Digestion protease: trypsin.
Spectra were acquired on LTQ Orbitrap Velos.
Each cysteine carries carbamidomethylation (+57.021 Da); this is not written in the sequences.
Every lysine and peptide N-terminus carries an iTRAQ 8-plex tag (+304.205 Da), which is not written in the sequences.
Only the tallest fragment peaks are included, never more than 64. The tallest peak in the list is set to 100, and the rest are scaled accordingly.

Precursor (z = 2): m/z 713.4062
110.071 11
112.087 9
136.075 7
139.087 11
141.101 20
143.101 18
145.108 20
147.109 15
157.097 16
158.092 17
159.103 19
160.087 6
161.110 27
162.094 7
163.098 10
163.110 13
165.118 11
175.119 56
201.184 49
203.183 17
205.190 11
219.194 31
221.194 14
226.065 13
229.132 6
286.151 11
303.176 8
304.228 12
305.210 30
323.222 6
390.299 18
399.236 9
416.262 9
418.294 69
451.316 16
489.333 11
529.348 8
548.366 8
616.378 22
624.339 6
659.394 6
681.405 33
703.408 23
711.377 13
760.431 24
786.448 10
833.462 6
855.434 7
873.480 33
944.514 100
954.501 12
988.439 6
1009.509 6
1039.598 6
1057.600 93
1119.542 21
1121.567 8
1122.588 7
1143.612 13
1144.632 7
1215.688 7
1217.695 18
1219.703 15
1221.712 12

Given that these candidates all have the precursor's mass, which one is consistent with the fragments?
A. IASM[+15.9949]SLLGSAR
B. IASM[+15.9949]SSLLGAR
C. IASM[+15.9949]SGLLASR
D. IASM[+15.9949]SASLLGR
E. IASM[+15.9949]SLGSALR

Final answer: B, IASM[+15.9949]SSLLGAR. Matched ions (b and y): 5 for A, 8 for B, 5 for C, 5 for D and 5 for E.

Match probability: 99%
Fragment assignments: 944.514 -> y(10)-CH4SO, 418.294 -> b(1), 175.119 -> y(1), 873.480 -> y(9)-CH4SO, 681.405 -> parent-CH4SO^2+, 305.210 -> tag ion, 703.408 -> y(7), 616.378 -> y(6), 390.299 -> a(1), 158.092 -> y(1)-NH3, 489.333 -> b(2), 286.151 -> y(3)-NH3, 786.448 -> y(8)-CH4SO, 416.262 -> y(4), 399.236 -> y(4)-NH3, 112.087 -> Imm-R-NH3, 548.366 -> a(3), 303.176 -> y(3), 529.348 -> y(5), 229.132 -> y(2)-NH3, 833.462 -> b(6)-CH4SO